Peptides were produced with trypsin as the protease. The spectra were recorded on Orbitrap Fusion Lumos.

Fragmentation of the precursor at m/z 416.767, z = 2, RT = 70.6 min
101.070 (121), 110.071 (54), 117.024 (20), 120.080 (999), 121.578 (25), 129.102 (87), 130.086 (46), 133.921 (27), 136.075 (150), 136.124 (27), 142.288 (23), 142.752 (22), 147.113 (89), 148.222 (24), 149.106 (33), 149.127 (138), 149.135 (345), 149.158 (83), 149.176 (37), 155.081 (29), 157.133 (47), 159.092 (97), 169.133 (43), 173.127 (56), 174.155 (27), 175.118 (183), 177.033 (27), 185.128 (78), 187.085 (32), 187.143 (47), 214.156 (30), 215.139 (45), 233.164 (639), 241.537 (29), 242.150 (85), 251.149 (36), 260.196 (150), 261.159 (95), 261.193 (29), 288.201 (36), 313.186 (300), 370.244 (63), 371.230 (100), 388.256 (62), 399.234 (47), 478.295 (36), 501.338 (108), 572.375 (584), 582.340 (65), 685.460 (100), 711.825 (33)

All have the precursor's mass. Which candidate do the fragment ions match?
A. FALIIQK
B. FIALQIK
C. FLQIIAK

Which one? B, FIALQIK. The counts of b and y ions that match are 4 for A, 7 for B and 4 for C.

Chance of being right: 99%
Fragment matches:
y1 147.113
y2 260.196
y3 388.256
y4 501.338
y5 572.375
y6 685.460
b2 261.159
y1-H2O 129.102
y1-NH3 130.086
y3-H2O 370.244
y3-NH3 371.230
a2 233.164
int. IA-CO 157.133
int. IA 185.128
int. LQ-CO 214.156
int. LQ 242.150
int. ALQ 313.186
imm. Q 101.070
imm. F 120.080